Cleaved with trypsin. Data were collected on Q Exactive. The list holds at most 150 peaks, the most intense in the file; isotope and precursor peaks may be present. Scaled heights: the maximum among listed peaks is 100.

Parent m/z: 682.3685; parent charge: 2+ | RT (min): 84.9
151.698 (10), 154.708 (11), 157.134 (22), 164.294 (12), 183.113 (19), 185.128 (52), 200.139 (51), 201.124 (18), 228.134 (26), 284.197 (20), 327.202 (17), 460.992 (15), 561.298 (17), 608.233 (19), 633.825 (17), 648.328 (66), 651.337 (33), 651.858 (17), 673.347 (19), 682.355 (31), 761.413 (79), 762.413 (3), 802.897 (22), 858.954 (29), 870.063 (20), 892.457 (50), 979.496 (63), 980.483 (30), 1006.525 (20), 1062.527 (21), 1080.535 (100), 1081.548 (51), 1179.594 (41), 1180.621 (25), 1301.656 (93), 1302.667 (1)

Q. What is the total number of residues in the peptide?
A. Number of residues: 14.

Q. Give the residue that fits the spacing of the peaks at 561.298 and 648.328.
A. For a gap of 87.030, the match is serine (S), with residue mass 87.032.

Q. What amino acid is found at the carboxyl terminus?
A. Lysine, i.e. K.

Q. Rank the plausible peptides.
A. IAVTSMLSASAQGK
ID confidence: almost certain, 99%

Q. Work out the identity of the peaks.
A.
561.298,y(6)
648.328,y(7)
761.413,y(8)
892.457,y(9)
979.496,y(10)
1080.535,y(11)
1179.594,y(12)
185.128,b(2)
284.197,b(3)
1062.527,y(11)-H2O
157.134,a(2)
183.113,internal-VT-H2O
201.124,internal-VT
762.413,y(8) M+1
1081.548,y(11) M+1